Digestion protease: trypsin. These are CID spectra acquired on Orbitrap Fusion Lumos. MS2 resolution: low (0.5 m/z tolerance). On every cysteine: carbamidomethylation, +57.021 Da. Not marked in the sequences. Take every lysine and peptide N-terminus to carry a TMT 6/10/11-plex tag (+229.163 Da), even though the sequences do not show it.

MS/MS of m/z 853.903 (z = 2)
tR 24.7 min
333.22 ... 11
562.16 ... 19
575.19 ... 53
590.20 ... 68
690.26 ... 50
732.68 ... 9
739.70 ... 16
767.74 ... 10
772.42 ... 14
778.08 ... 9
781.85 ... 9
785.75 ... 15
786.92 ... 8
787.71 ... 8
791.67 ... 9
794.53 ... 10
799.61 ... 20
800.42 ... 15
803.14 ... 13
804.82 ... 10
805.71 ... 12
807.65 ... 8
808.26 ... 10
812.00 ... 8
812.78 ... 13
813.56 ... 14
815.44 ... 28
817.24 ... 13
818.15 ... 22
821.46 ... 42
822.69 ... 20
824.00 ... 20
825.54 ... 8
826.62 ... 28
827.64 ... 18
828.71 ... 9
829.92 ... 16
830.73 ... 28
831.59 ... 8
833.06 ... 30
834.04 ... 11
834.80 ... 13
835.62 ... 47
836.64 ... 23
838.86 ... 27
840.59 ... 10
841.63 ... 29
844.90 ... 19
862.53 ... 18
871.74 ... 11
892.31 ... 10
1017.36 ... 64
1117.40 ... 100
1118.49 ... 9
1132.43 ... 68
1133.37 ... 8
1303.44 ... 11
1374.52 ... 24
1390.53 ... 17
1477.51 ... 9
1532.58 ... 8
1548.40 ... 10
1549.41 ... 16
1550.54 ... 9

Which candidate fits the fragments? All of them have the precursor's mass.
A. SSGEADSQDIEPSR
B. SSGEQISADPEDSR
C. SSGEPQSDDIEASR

Answer: C
Matched fragment ions of the b and y series: 6 for A, 6 for B and 14 for C.

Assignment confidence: near certain
Explained peaks: 333.22 = y3+, 575.19 = y5+, 690.26 = y6+, 892.31 = y8+, 1117.40 = y10+, 1303.44 = y12+, 1390.53 = y13+, 590.20 = b4+, 815.44 = b6+, 1017.36 = b8+, 1132.43 = b9+, 1374.52 = b11+, 1532.58 = b13+, 562.16 = a4+, 844.90 = parent-H2O++, 1118.49 = y10+ M+1, 1133.37 = b9+ M+1